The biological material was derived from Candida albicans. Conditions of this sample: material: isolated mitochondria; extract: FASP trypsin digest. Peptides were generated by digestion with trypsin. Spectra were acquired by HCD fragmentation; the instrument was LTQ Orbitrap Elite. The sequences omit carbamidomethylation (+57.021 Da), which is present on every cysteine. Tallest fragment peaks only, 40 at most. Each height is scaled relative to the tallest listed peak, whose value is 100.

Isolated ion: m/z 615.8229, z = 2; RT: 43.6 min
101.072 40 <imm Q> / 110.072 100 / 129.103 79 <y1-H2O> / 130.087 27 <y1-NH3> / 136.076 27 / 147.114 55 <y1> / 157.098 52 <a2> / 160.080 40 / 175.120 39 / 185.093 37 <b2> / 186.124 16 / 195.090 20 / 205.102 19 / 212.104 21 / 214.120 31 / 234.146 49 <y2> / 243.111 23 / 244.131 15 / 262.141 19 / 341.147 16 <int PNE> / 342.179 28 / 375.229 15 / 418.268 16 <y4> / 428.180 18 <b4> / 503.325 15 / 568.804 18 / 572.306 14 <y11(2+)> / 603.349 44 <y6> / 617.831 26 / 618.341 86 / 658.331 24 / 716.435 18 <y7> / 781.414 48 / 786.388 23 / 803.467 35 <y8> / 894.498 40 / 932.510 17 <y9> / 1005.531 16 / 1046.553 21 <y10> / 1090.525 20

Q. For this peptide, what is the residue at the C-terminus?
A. Lysine [K].

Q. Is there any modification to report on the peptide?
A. No, nothing to report.

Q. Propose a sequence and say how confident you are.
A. SPNESIGQAISK
Chance of being right: 99%

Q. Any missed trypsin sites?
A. Missed cleavages: none.